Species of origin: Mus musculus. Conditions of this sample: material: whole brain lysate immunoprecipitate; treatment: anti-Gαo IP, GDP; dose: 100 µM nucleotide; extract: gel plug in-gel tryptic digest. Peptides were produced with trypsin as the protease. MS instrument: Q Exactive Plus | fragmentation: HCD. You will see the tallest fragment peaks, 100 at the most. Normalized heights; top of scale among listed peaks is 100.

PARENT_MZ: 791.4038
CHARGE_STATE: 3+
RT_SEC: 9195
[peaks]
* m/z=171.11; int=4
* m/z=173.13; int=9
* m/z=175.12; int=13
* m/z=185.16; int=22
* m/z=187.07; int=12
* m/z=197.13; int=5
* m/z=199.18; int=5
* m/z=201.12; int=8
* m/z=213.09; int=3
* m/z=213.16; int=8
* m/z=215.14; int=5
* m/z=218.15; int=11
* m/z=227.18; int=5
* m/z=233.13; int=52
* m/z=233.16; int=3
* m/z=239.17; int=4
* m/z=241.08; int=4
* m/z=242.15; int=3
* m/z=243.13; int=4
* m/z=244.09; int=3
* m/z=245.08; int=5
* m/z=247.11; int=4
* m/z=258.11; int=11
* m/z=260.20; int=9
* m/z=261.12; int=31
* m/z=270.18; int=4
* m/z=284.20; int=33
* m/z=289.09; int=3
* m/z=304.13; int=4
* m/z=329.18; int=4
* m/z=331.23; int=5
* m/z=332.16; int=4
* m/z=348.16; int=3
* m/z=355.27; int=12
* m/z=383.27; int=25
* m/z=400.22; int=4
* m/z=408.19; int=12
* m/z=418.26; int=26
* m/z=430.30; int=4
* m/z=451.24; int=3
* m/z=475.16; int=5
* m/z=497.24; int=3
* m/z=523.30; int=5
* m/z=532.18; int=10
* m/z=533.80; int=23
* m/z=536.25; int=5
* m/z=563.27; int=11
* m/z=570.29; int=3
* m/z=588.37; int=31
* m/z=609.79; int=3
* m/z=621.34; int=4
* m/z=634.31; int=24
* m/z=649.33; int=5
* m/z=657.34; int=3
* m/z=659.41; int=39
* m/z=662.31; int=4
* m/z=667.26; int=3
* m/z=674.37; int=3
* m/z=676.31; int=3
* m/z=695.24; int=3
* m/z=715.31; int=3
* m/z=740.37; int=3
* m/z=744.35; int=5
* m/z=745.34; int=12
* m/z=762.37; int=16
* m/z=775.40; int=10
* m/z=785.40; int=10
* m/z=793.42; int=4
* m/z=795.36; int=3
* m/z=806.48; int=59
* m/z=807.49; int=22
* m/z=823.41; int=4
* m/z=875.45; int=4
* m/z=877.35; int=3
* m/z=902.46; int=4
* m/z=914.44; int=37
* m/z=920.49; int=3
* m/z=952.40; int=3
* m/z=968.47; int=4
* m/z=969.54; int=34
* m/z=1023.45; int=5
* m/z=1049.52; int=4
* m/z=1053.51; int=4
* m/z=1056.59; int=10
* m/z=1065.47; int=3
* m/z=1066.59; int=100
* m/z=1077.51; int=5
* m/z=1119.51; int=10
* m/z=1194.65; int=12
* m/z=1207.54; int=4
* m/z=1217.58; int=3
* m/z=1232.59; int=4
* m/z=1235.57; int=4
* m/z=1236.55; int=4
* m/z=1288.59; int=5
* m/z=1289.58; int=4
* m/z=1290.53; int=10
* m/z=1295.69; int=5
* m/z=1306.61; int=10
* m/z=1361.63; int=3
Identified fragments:
260.20 y2 +LK
331.23 y3 +A
418.26 y4 +S
588.37 y6 +GI
659.41 y7 +A
806.48 y8 +F
969.54 y9 +Y
1066.59 y10 +P
533.80 y10^2
1194.65 y12 +GA
1295.69 y13 +T
171.11 b2 +IG
284.20 b3 +I
383.27 b4 +V
657.34 b7 +GGC(cam)
785.40 b8 +Q
914.44 b9 +E
1077.51 b10 +Y
1235.57 b12 +TG
1306.61 b13 +A
201.12 y4-NH3^2
1288.59 b13-H2O
1289.58 b13-NH3
355.27 a4
185.16 internal-IV-CO
213.16 internal-IV
233.13 internal-PY-CO
242.15 internal-AGI
258.11 internal-QE
261.12 internal-PY
270.18 internal-GIV
289.09 internal-C(cam)Q
329.18 internal-AGIS
332.16 internal-APY
408.19 internal-PYF
475.16 internal-GC(cam)QE
536.25 internal-PYFAG
Candidate sequences:
- IGIVGGC(cam)QEYTGAPYFAGISALK (confidence 99%)
Modified residues: carbamidomethylation on C7
Molecular formula: C108H166N26O32S
Explained intensity: 65%
Source protein: ATP-dependent (S)-NAD(P)H-hydrate dehydratase (Naxd, Q9CZ42)
Residues the ladder does not order: I1-G2, G5-C7, G18-I19, L22-K23